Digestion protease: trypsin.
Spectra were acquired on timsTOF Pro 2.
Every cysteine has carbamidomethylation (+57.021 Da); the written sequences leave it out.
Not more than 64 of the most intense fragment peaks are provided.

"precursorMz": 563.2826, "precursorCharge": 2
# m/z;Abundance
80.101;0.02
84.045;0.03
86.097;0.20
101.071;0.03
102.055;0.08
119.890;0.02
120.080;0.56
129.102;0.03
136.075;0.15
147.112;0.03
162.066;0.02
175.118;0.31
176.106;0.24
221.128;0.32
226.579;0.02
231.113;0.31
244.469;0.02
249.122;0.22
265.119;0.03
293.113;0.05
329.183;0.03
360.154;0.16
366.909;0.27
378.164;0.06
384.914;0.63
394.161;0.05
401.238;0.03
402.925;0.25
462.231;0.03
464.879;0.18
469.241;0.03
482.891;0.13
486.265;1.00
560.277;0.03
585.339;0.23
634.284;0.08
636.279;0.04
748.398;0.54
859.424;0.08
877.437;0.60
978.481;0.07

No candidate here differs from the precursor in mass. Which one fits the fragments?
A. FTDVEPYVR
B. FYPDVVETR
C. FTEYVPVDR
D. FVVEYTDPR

Option C. b and y ions that find a matching peak: 4 for A, 2 for B, 8 for C and 2 for D.

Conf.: very high, 99%
Peak identities:
E-H2O immonium	84.045
E immonium	102.055
F immonium	120.080
Y immonium	136.075
y1	175.118
a2	221.128
b2-H2O	231.113
b2	249.122
int. EY-CO	265.119
int. EY	293.113
b3-H2O	360.154
b3	378.164
int. TEY	394.161
y4-NH3	469.241
y4	486.265
y5	585.339
y6	748.398
y7-H2O	859.424
y7	877.437
y8	978.481